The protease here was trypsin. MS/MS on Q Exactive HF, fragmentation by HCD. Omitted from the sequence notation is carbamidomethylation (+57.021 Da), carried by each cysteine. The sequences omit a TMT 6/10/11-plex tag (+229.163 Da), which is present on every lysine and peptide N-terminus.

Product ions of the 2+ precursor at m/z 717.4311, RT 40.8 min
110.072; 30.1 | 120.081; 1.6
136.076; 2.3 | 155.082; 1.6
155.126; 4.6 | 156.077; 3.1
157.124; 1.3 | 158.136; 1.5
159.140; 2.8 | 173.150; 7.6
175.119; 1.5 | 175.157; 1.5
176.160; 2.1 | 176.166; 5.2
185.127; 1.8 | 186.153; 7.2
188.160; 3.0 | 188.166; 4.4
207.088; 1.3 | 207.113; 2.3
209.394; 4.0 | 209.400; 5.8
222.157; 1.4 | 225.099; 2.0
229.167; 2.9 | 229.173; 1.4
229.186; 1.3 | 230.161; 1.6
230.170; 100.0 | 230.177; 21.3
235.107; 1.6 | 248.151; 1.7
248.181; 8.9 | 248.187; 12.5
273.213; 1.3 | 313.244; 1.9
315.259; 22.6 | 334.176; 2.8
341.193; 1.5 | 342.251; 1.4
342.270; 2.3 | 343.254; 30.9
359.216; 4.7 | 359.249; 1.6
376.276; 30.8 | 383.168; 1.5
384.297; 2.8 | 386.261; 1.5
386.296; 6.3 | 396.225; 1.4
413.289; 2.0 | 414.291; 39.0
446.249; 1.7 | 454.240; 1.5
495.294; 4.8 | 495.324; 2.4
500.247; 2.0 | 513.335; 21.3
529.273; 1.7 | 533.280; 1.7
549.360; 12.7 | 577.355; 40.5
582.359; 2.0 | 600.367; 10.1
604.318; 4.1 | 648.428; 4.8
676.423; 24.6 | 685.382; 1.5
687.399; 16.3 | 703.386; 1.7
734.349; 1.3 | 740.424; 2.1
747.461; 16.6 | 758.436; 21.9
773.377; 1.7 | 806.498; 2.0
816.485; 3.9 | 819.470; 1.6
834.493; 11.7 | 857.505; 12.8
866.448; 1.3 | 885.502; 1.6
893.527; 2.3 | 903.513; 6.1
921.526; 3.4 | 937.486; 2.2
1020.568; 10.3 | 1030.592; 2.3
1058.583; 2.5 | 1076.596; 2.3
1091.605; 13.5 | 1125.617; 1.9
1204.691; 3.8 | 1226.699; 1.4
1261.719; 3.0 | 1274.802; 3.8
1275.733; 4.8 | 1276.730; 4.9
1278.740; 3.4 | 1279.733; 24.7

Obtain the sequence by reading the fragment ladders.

The precursor sits at m/z 717.4311 with charge 2+, so the neutral mass is 1432.848 Da.

From a start of water plus a proton (19.018), the y ions read from the C-terminal end:
y1 376.276: +357.258 = K(+229.16)
y2 513.335: +137.059 = H
y3 600.367: +87.032 = S
y4 687.399: +87.032 = S
y5 758.436: +71.037 = A
y6 857.505: +99.069 = V
y7 1020.568: +163.063 = Y
y8 1091.605: +71.037 = A
Mass difference, last y ion to MH+: 342.25 = L/I with the terminal +229.16

b ladder, read from the N-terminal end, beginning with a proton (1.007):
b1 343.254: +342.247 = L/I with the terminal +229.16
b2 414.291: +71.037 = A
b3 577.355: +163.064 = Y
b4 676.423: +99.068 = V
b5 747.461: +71.038 = A
b6 834.493: +87.032 = S
b7 921.526: +87.033 = S
b8 1058.583: +137.057 = H
Between the last b ion and the whole peptide (MH+ - H2O): 357.26 = K(+229.16)

Matched peptide: LAYVASSHK. Calculated mass: 1432.844 Da. These steps cannot tell L from I.

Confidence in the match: 99%
Fragment matches:
110.072	imm H
136.076	imm Y
207.088	internal SH-H2O
207.113	internal AY-CO
225.099	internal SH
230.170	cleaved tag
235.107	internal AY
315.259	a1
334.176	internal AYV
343.254	b1
359.249	y1-NH3
376.276	y1
383.168	internal ASSH
386.296	a2
414.291	b2
495.324	y2-H2O
513.335	y2
549.360	a3
577.355	b3
582.359	y3-H2O
600.367	y3
648.428	a4
676.423	b4
687.399	y4
740.424	y5-H2O
747.461	b5
758.436	y5
806.498	a6
816.485	b6-H2O
834.493	b6
857.505	y6
893.527	a7
903.513	b7-H2O
921.526	b7
1020.568	y7
1030.592	a8
1058.583	b8
1091.605	y8